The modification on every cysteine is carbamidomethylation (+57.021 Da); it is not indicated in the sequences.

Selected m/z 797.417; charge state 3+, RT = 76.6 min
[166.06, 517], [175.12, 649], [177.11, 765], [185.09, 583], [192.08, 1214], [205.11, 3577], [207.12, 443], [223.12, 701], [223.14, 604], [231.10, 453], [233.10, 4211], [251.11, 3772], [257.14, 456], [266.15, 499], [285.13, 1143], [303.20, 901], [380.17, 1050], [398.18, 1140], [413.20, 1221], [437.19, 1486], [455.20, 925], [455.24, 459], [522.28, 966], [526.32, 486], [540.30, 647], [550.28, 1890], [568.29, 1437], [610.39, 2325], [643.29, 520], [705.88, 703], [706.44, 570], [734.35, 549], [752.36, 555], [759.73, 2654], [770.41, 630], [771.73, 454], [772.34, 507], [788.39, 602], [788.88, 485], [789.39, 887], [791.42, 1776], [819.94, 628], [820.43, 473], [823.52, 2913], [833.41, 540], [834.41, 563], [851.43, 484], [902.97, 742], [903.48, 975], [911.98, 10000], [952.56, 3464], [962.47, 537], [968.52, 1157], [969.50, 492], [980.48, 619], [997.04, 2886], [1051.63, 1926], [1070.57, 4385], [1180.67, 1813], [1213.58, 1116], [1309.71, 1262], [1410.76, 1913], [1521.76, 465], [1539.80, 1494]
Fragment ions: int PS = 185.09, a2 = 223.12, int ET = 231.10, b2-H2O = 233.10, b2 = 251.11, int HF-CO = 257.14, int HF = 285.13, y3 = 303.20, b3-H2O = 380.17, b3 = 398.18, int PSVE = 413.20, b4-H2O = 437.19, b4 = 455.20, y10²⁺ = 526.32, a5 = 540.30, b5-H2O = 550.28, b5 = 568.29, y6 = 610.39, int PSVETE = 643.29, y13²⁺ = 705.88, b7 = 752.36, y21³⁺ = 759.73, y14²⁺ = 770.41, prec-H2O³⁺ = 791.42, y15²⁺ = 819.94, y8 = 823.52, b8 = 851.43, y17-H2O²⁺ = 902.97, y17-H2O²⁺ isotope = 903.48, y17²⁺ = 911.98, y9 = 952.56, b9-H2O = 962.47, y18²⁺ = 968.52, b9 = 980.48, y19²⁺ = 997.04, y10 = 1051.63, y20²⁺ = 1070.57, y11 = 1180.67, y12 = 1309.71, y13 = 1410.76, y14 = 1539.80
Likeliest peptide: [+42.0106]-AHFGLPSVETEEVEGRPPIGVK
Assignment confidence: 0.80
Alternatives: something else 0.20
Measured neutral mass: 2389.229 Da

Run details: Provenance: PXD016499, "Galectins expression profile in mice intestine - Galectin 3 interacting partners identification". The sample is from Mus musculus. Experimental condition: strain: C57BL/6; material: jejunum enterocytes. Proteins were subjected to digestion with trypsin. Fragmented using HCD.